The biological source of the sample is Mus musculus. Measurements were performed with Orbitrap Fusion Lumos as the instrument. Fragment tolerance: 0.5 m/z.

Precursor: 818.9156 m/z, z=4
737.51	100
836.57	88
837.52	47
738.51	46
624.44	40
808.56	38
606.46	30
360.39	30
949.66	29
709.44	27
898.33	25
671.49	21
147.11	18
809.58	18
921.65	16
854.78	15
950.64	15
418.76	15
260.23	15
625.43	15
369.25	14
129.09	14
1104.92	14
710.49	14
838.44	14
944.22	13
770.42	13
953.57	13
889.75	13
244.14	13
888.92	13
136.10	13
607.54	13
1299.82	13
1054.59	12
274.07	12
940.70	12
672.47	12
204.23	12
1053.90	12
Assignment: no peptide assigned